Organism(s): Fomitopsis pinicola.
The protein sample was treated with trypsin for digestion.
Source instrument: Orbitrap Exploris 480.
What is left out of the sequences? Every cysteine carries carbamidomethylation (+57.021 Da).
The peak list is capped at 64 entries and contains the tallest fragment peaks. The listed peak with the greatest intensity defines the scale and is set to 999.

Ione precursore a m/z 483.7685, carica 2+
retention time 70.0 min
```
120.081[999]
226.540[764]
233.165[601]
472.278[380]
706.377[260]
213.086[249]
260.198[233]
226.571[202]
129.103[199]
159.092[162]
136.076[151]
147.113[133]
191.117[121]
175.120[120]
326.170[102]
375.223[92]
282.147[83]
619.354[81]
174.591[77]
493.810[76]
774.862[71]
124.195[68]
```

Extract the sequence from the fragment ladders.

With a charge of 2+, the precursor at m/z 483.7685 amounts to 965.522 Da as a neutral molecule.

y ions, from the C-terminus, starting at water plus a proton (19.018):
y1 147.113: +128.095 = K
y2 260.198: +113.085 = L/I
y3 375.223: +115.025 = D
y4 472.278: +97.055 = P
y5 619.354: +147.076 = F
y6 706.377: +87.023 = S
From the end of the y ladder to the whole peptide (MH+): 260.15 = tentatively F + L/I, order unknown

These singly charged ions give only part of the sequence: [260.15]SFPDLK. Each L may be isoleucine.

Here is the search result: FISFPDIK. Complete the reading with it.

260.15 = FI (calculated 260.152)
Total: 965.522 Da calculated, 965.522 Da from the precursor.

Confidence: 99%
Annotation: 120.081: immonium F; 129.103: y1-H2O; 147.113: y1; 213.086: int. PD; 233.165: a2; 260.198: y2; 326.170: int. PDI; 375.223: y3; 472.278: y4; 619.354: y5; 706.377: y6